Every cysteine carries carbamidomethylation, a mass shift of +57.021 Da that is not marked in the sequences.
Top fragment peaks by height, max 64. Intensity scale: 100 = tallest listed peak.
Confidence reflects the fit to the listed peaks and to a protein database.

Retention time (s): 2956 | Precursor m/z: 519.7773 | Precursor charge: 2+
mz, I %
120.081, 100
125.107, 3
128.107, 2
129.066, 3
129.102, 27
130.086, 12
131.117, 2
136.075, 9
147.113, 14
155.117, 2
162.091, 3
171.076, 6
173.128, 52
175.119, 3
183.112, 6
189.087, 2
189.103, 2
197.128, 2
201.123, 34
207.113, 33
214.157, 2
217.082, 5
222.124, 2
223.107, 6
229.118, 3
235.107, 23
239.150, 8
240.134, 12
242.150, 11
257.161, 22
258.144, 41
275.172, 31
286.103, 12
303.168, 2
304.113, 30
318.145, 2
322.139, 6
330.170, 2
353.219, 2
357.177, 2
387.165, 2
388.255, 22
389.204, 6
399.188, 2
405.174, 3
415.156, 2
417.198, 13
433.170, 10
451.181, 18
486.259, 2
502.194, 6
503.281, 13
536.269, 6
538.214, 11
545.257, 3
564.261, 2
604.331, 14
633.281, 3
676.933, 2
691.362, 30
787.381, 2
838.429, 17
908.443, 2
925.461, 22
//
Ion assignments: y1+ +K (147.113), y2+ +Q (275.172), y3+ +I (388.255), y4+ +D (503.281), y5+ +T (604.331), y6+ +S (691.362), y7+ +F (838.429), y8+ +S (925.461), b2+ +IS (201.123), b5+ +FST (536.269), y1-H2O+ (129.102), y1-NH3+ (130.086), y2-H2O+ (257.161), y2-NH3+ (258.144), y4-NH3+ (486.259), y8-NH3+ (908.443), b2-H2O+ (183.112), b6-H2O+ (633.281), a2+ (173.128), internal ST-H2O (171.076), internal ST (189.087), internal SF-CO (207.113), internal IQ-CO (214.157), internal TD (217.082), internal DI (229.118), internal SF (235.107), internal IQ (242.150), internal STD-H2O (286.103), internal STD (304.113), internal SFS (322.139), internal DIQ (357.177), internal STDI (417.198), internal FSTD (451.181), imm. F (120.081)
Sequence: ISFSTDIQK
Assignment confidence: 0.99
Modified residues: none; Precursor error: +0.7 ppm; Backbone bonds with an ion: 8 of 8; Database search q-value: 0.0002; Species: Treponema denticola; Neutral mass: 1037.540 Da

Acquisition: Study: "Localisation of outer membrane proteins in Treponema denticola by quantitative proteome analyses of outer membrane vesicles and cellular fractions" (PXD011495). Sample organism: Treponema denticola ATCC 35405. The protein sample was treated with trypsin for digestion. Measurements were performed with Q Exactive as the instrument.